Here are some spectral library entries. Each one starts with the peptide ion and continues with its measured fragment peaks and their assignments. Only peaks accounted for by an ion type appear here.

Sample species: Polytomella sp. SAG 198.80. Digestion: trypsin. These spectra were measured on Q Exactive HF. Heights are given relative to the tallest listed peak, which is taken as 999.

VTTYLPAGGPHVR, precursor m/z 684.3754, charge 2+
136.076 12 imm Y
175.119 17 y1
183.113 13 b2-H2O
201.123 16 b2
284.160 43 b3-H2O
395.719 15 y8^2+
447.224 23 b4-H2O
508.294 14 y4
565.316 14 y5
622.337 37 y6
693.377 26 y7
773.403 68 y8-NH3
790.430 999 y8
903.518 146 y9
1066.571 88 y10
Match confidence: firm, 99%

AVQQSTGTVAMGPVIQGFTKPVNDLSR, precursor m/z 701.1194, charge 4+
120.081 46 imm F
175.119 40 y1
197.128 36 int. PV
201.124 36 int. TV
242.150 37 int. IQ
254.150 42 int. GPV
375.234 62 y3
615.319 50 b6
617.332 85 y11^2+
672.345 185 y12-H2O^2+
681.359 150 y12^2+
737.899 380 y13^2+
755.357 198 b8-H2O
773.369 122 b8
783.396 56 y7-NH3
800.424 999 y7
827.436 124 y15-NH3^2+
835.960 723 y15^2+
864.476 716 y16^2+
872.441 99 b9
928.515 209 y8
1012.538 277 y9-NH3
1029.558 335 y9
1176.631 181 y10
1233.646 961 y11
1361.701 342 y12
Match confidence: firm, 99%